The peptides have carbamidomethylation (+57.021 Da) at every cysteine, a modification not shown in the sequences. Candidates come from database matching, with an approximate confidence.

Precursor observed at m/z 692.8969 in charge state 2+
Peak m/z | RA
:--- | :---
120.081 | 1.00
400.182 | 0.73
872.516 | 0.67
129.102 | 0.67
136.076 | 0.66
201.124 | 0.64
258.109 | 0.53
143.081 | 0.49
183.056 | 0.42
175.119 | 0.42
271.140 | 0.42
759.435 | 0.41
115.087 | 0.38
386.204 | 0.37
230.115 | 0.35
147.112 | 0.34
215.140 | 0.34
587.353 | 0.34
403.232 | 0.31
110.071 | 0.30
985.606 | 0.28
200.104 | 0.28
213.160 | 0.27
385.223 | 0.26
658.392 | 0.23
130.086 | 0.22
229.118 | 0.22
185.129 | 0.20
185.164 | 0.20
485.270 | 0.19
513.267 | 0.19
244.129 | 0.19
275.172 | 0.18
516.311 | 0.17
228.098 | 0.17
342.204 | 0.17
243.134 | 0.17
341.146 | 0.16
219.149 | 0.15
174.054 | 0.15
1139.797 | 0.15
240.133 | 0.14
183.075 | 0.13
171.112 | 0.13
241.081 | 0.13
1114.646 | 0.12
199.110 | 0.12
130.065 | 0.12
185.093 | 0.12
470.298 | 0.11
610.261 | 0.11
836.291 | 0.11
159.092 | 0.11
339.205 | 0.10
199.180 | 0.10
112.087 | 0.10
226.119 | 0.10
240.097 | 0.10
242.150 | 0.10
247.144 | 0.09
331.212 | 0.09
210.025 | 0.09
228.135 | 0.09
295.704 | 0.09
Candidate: AAQEILTAALQQK 90%
Chemical formula: C60H105N17O20
Explained intensity: 43%
Measured neutral mass: 1383.779 Da
Peak identities:
mz,ion
115.09,a2
129.10,y1-H2O
130.09,y1-NH3
143.08,b2
147.11,y1
226.12,int. TAA-H2O
244.13,int. TAA
271.14,b3
275.17,y2
386.20,y3-NH3
400.18,b4
403.23,y3
485.27,a5
513.27,b5
516.31,y4
587.35,y5
658.39,y6
759.44,y7
872.52,y8
985.61,y9
1114.65,y10

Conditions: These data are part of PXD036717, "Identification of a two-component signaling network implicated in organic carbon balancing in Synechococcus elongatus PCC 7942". Origin (species): Synechococcus elongatus PCC 7942 = FACHB-805. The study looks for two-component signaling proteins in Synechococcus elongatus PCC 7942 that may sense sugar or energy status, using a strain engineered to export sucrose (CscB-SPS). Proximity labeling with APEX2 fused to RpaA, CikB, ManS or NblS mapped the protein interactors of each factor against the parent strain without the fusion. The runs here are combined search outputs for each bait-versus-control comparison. Digestion protease: trypsin. Analysis was carried out on Q Exactive. Fragments with a clear isotope pattern were recalculated as singly charged ions.